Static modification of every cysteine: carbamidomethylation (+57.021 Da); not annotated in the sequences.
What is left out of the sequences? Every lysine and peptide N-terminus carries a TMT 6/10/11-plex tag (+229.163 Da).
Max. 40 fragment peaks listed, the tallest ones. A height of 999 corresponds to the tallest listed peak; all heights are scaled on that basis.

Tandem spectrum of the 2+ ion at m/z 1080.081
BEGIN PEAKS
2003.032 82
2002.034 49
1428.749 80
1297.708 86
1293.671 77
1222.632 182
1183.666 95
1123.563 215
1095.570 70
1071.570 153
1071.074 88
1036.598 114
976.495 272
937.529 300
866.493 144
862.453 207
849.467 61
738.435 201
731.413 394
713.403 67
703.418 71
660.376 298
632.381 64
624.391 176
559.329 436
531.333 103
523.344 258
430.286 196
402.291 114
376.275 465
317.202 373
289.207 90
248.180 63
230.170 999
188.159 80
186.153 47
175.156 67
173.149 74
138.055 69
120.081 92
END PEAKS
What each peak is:
| m/z | ion |
|---|---|
| 376.275 | y1 +K |
| 523.344 | y2 +F |
| 624.391 | y3 +T |
| 738.435 | y4 +N |
| 866.493 | y5 +Q |
| 937.529 | y6 +A |
| 1036.598 | y7 +V |
| 1183.666 | y8 +F |
| 1297.708 | y9 +N |
| 1428.749 | y10 +M |
| 317.202 | b1 +S |
| 430.286 | b2 +L |
| 559.329 | b3 +E |
| 660.376 | b4 +T |
| 731.413 | b5 +A |
| 862.453 | b6 +M |
| 976.495 | b7 +N |
| 1123.563 | b8 +F |
| 1222.632 | b9 +V |
| 1293.671 | b10 +A |
| 849.467 | y5-NH3 |
| 713.403 | b5-H2O |
| 289.207 | a1 |
| 402.291 | a2 |
| 531.333 | a3 |
| 632.381 | a4 |
| 703.418 | a5 |
| 1095.570 | a8 |
| 1071.074 | precursor-H2O^2+ |
| 1071.570 | precursor-NH3^2+ |
| 120.081 | F immonium |
| 230.170 | whole tag |
Best hit: SLETAMNFVAQNTFK, 99%
Modifications: only the fixed ones
Molecular formula: C91[13C]8H157N21[15N]2O28S
Protein: Collagen type VI alpha 3 chain (COL6A3, A0A669BIT2)
Protein's organism: Oreochromis niloticus
Neutral mass: 2158.147 Da
Residues whose order the peaks leave open: none

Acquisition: Source organism: Oreochromis niloticus niloticus. Sample details: fraction: 10. Proteins were digested with trypsin. The peptide ions were fragmented by HCD; the mass spectrometer was Q Exactive.